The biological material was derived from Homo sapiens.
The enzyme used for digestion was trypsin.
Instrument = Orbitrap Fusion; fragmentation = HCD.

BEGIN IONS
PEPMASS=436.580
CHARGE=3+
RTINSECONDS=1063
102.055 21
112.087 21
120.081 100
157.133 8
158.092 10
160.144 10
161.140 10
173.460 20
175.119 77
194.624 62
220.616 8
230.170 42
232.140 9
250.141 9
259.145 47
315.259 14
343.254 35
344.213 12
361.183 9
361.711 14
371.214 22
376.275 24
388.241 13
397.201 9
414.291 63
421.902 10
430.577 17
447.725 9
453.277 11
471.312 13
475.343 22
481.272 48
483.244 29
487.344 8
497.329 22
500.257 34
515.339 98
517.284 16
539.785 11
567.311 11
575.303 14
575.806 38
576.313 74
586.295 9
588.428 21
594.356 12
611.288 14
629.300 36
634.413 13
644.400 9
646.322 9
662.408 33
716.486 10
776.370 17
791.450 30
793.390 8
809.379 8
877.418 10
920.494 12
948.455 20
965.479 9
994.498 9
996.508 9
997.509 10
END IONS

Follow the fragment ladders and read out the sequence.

The 3+ precursor ion, m/z 436.580, has neutral mass 1306.718 Da.

In the y series, reading runs from the C-terminus and begins at water plus a proton (19.018):
y1 175.119: +156.101 = R
y3 388.241: +213.122 = perhaps G + R, or N + V (order unknown)
y4 517.284: +129.043 = E
y5 646.322: +129.038 = E
y6 793.390: +147.068 = F
y8 965.479: +172.089 = perhaps A + T (order unknown)
The whole peptide (MH+) lies 342.25 above the last y ion, matching L/I with the terminal +229.16

From the N-terminus, the b series, with one proton (1.007) as its origin:
b1 343.254: +342.247 = L/I with the terminal +229.16
b2 414.291: +71.037 = A
b3 515.339: +101.048 = T
b4 662.408: +147.069 = F
b5 791.450: +129.042 = E
b6 920.494: +129.044 = E
Mass difference, last b ion to MH+ minus H2O: 369.22 = a gap (residues unknown)

Partial sequence: (+229.16)-LATFEE{213.122}R. Any L could be I.

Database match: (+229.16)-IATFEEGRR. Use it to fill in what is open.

The gap of 213.122 is GR, calculated 213.123.
Peptide mass: 1306.720 Da (calculated).

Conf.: 99%
Peak identities: 102.055 Imm-E, 112.087 Imm-R-NH3, 120.081 Imm-F, 158.092 y1-NH3, 175.119 y1, 194.624 y3^2, 230.170 whole tag, 250.141 y4-H2O^2, 259.145 y4^2, 315.259 a1, 343.254 b1, 371.214 y3-NH3, 388.241 y3, 397.201 y6^2, 414.291 b2, 430.577 p-H2O^3, 447.725 y7^2, 483.244 y8^2, 487.344 a3, 497.329 b3-H2O, 500.257 y4-NH3, 515.339 b3, 517.284 y4, 567.311 b8^2, 629.300 y5-NH3, 634.413 a4, 644.400 b4-H2O, 646.322 y5, 662.408 b4, 776.370 y6-NH3, 791.450 b5, 793.390 y6, 877.418 y7-NH3, 920.494 b6, 948.455 y8-NH3, 965.479 y8